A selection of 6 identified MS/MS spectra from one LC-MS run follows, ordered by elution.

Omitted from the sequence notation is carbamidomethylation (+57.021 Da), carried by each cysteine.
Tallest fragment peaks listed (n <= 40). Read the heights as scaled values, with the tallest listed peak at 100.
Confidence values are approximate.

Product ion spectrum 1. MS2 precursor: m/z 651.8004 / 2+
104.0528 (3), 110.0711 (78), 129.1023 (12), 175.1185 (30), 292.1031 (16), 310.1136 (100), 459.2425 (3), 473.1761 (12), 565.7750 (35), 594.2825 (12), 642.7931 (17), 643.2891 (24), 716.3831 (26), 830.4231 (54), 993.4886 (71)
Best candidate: DGHYNGTVFHR
Confidence: 99%
Other contenders: none in contention
Backbone bonds with an ion: 7 of 10
Source protein: Peptidyl-prolyl cis-trans isomerase (ppiB, Q88IU6)
Annotated peaks: immonium H = 110.0711, y1 = 175.1185, b3-H2O = 292.1031, b3 = 310.1136, y3 = 459.2425, b4 = 473.1761, y9++ = 565.7750, y10++ = 594.2825, precursor-H2O++ = 642.7931, precursor-NH3++ = 643.2891, y6 = 716.3831, y7 = 830.4231, y8 = 993.4886

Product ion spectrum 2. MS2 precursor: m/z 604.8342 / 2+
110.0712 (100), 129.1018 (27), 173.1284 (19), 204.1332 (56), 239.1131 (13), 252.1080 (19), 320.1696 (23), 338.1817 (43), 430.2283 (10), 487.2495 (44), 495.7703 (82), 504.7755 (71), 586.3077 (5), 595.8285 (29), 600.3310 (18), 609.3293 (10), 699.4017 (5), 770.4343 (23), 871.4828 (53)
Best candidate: SLHTAVIGPEGK
Confidence: 99%
Other contenders: none in contention
Backbone bonds with an ion: 8 of 11
Source protein: GTP pyrophosphokinase (relA, Q88MB8)
Annotated peaks: immonium H = 110.0712, y1-H2O = 129.1018, a2 = 173.1284, y2 = 204.1332, internal HT = 239.1131, b3-H2O = 320.1696, b3 = 338.1817, y4 = 430.2283, y5 = 487.2495, y10-H2O++ = 495.7703, y10++ = 504.7755, precursor-H2O++ = 595.8285, y6 = 600.3310, b6 = 609.3293, y7 = 699.4017, y8 = 770.4343, y9 = 871.4828

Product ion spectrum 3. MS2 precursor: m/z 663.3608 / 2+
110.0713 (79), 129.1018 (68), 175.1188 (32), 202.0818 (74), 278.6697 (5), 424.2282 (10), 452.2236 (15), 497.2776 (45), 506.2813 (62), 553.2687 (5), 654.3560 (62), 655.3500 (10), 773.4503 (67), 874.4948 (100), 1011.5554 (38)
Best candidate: SNIHTGSVLIER
Confidence: 90%
Other contenders: none in contention
Backbone bonds with an ion: 5 of 11
Source protein: Regulatory protease (pmbA, Q88PA8)
Annotated peaks: immonium H = 110.0713, y1 = 175.1188, b2 = 202.0818, a4 = 424.2282, b4 = 452.2236, y9-H2O++ = 497.2776, y9++ = 506.2813, b5 = 553.2687, precursor-H2O++ = 654.3560, y7 = 773.4503, y8 = 874.4948, y9 = 1011.5554

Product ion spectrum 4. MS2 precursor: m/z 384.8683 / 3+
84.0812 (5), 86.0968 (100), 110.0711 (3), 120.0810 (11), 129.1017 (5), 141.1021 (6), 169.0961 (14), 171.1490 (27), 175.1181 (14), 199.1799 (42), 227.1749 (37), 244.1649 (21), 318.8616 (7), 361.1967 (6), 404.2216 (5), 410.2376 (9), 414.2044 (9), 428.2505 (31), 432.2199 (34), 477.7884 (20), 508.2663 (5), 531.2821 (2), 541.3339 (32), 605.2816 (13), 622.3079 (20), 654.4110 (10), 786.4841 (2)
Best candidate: RTSSVNFWR
Confidence: 99%
Other contenders: none in contention
Backbone bonds with an ion: 5 of 8
Source protein: GDP-mannose 4,6-dehydratase (gmd, Q88LX8)
Annotated peaks: immonium F = 120.0810, y1 = 175.1181, y2 = 361.1967, a4 = 404.2216, b4-H2O = 414.2044, b4 = 432.2199, y3 = 508.2663, b5 = 531.2821, y4-NH3 = 605.2816, y4 = 622.3079

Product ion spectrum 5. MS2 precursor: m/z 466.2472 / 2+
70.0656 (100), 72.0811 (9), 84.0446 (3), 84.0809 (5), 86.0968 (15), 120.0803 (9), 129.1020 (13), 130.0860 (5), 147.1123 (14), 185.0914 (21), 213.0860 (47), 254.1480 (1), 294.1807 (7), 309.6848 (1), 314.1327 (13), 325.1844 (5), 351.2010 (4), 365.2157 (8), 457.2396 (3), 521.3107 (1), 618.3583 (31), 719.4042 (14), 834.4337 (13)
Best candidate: DPTPNFIK
Confidence: 95%
Other contenders: none in contention
Backbone bonds with an ion: 4 of 7
Annotated peaks: immonium P = 70.0656, immonium K-NH3 = 84.0809, immonium L/I = 86.0968, immonium F = 120.0803, y1-H2O = 129.1020, y1-NH3 = 130.0860, y1 = 147.1123, a2 = 185.0914, b2 = 213.0860, y5++ = 309.6848, b3 = 314.1327, y6-H2O++ = 351.2010, precursor-H2O++ = 457.2396, y4 = 521.3107, y5 = 618.3583, y6 = 719.4042

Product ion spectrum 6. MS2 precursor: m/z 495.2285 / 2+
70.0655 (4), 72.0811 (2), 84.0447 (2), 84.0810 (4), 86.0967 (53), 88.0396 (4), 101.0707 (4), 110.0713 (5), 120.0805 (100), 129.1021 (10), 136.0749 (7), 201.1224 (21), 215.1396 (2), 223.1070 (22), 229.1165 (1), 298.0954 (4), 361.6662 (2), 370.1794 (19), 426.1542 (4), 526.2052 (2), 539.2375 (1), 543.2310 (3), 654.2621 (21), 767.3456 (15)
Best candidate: DLCHQLFG
Confidence: 99%
Other contenders: none in contention
Backbone bonds with an ion: 4 of 7
Annotated peaks: immonium Q-NH3 = 84.0447, immonium L/I = 86.0967, a1 = 88.0396, immonium Q = 101.0707, immonium H = 110.0713, immonium F = 120.0805, a2 = 201.1224, y2 = 223.1070, b2 = 229.1165, internal CH = 298.0954, internal CHQ = 426.1542, b4 = 526.2052, internal LCHQ = 539.2375, b5 = 654.2621, b6 = 767.3456

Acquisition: Species of origin: Pseudomonas putida KT2440. Experimental condition: strain: PaW85 (KT2440 isogenic); material: whole cells; genotype: rluA deletion; medium: M9 glucose + casamino acids; time: mid-log phase. Protease: trypsin. Data acquired on LTQ Orbitrap XL.